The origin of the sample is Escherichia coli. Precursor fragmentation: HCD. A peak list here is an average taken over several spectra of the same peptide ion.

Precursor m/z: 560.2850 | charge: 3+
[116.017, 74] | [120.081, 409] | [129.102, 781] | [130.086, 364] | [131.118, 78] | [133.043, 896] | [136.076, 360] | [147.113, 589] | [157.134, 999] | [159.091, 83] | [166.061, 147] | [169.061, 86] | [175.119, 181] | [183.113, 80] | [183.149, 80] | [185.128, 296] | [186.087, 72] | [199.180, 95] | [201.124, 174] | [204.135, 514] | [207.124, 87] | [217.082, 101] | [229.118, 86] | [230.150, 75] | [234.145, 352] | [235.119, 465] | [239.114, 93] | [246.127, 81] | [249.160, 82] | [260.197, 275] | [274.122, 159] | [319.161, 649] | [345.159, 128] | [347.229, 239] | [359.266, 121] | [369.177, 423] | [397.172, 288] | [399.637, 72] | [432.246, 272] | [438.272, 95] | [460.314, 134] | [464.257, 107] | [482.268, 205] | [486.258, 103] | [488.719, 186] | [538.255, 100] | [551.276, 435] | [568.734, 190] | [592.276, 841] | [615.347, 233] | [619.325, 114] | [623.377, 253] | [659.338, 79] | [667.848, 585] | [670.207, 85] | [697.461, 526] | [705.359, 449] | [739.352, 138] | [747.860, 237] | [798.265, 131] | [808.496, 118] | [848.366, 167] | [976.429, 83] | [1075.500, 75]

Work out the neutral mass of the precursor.
From (m/z − 1.00728) × 3 we get 1677.833 Da.

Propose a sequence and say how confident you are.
{"ALC[+57.0215]PDC[+57.0215]HQPLQVLK": "high, 99%"}

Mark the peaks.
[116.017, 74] unassigned | [120.081, 409] unassigned | [129.102, 781] y1-H2O | [130.086, 364] y1-NH3 | [131.118, 78] unassigned | [133.043, 896] C(cam) immonium | [136.076, 360] unassigned | [147.113, 589] y1 | [157.134, 999] a2 | [159.091, 83] unassigned | [166.061, 147] unassigned | [169.061, 86] unassigned | [175.119, 181] unassigned | [183.113, 80] unassigned | [183.149, 80] unassigned | [185.128, 296] b2 | [186.087, 72] unassigned | [199.180, 95] unassigned | [201.124, 174] unassigned | [204.135, 514] unassigned | [207.124, 87] unassigned | [217.082, 101] unassigned | [229.118, 86] unassigned | [230.150, 75] unassigned | [234.145, 352] unassigned | [235.119, 465] unassigned | [239.114, 93] unassigned | [246.127, 81] unassigned | [249.160, 82] unassigned | [260.197, 275] y2 | [274.122, 159] unassigned | [319.161, 649] unassigned | [345.159, 128] b3 | [347.229, 239] unassigned | [359.266, 121] y3 | [369.177, 423] unassigned | [397.172, 288] unassigned | [399.637, 72] unassigned | [432.246, 272] unassigned | [438.272, 95] int. PLQV | [460.314, 134] unassigned | [464.257, 107] unassigned | [482.268, 205] unassigned | [486.258, 103] unassigned | [488.719, 186] unassigned | [538.255, 100] unassigned | [551.276, 435] unassigned | [568.734, 190] unassigned | [592.276, 841] unassigned | [615.347, 233] unassigned | [619.325, 114] y10 2+ | [623.377, 253] unassigned | [659.338, 79] y11-NH3 2+ | [667.848, 585] y11 2+ | [670.207, 85] unassigned | [697.461, 526] y6 | [705.359, 449] unassigned | [739.352, 138] y12-NH3 2+ | [747.860, 237] y12 2+ | [798.265, 131] unassigned | [808.496, 118] y7-NH3 | [848.366, 167] unassigned | [976.429, 83] unassigned | [1075.500, 75] unassigned

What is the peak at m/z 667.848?
Ion: y11 2+. m/z: 667.848. Corresponds to the last 11 residues (PDCHQPLQVLK), charge 2+.